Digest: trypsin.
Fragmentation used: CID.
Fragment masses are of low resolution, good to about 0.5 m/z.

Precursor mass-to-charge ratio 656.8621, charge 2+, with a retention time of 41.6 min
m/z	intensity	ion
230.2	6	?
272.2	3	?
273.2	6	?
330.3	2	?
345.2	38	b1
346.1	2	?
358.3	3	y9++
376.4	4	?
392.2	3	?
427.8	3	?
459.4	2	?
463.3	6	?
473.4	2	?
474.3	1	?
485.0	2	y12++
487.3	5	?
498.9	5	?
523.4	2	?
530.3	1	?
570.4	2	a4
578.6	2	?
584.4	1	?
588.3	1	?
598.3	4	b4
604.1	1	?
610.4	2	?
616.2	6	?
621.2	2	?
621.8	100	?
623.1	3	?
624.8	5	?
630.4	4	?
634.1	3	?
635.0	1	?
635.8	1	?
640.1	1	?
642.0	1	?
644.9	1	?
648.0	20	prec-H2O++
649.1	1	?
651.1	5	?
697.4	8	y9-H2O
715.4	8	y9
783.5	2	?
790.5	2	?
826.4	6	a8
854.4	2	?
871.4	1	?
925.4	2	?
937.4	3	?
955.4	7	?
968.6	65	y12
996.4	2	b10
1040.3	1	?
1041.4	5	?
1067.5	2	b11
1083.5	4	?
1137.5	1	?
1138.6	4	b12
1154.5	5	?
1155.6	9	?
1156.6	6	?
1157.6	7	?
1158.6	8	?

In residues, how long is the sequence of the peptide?
13 residues.

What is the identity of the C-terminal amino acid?
That is arginine (R).

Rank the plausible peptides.
1. (tmt)-DPGVGGAAAAAAR: 99%

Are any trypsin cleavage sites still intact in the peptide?
Missed cleavages: none.

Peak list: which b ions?
b1, b4, b10, b11 and b12.

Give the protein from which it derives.
Neuroligin 4-like (Nlgn4l, B0F2B4), residues 162 to 174 (other genes whose proteins hold it: 1).